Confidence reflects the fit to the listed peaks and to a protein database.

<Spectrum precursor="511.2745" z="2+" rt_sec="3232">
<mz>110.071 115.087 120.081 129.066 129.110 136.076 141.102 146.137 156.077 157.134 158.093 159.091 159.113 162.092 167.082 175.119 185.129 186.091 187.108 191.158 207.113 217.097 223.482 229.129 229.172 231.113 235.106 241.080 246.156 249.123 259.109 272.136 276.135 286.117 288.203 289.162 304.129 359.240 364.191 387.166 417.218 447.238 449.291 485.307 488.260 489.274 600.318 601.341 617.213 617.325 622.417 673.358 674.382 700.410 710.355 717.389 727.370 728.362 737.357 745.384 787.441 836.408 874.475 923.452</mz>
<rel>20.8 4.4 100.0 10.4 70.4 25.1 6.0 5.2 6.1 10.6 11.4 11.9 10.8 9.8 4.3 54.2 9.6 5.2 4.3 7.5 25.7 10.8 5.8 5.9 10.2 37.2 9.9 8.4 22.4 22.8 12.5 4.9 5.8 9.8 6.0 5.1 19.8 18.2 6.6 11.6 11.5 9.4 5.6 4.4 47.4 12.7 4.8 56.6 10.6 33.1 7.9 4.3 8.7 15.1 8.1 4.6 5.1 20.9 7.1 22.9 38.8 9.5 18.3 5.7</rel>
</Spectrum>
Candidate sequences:
- FSSVLAQNR 99%
PTMs: none | Molecular formula: C44H72N14O14 | Error: -0.8 ppm | Share of listed intensity explained: 46% | Backbone bonds with an ion: 8 of 8 | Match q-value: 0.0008 | From protein: Ribonuclease inhibitor (RNH1, P13489) | Location: 333-341 | Organism: Homo sapiens | Measured neutral mass: 1020.534 Da | Termini: one end was not made by the enzyme
Fragment matches: 120.081 [F immonium]; 601.341 [y5]; 175.119 [y1]; 488.260 [y4]; 787.441 [y7]; 207.113 [a2]; 304.129 [b3-H2O]; 874.475 [y8]; 700.410 [y6]; 417.218 [y3]; 158.093 [y1-NH3]; 217.097 [b2-H2O]; 159.113 [int SV-CO]; 157.134 [int LA-CO]; 235.106 [b2]; 185.129 [int LA]; 289.162 [y2]; 272.136 [y2-NH3]; 187.108 [int SV]

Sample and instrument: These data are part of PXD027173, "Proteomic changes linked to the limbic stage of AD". organism=Homo sapiens. Conditions of this sample: material: brain tissue, entorhinal cortex; clinical group: Alzheimer's disease (Braak stage III-IV); extract: NAS-d3 chemical acetylation, unenriched peptides (global proteome and acetylome). Protein cleavage by trypsin. How were the spectra acquired? On Q Exactive HF, using HCD.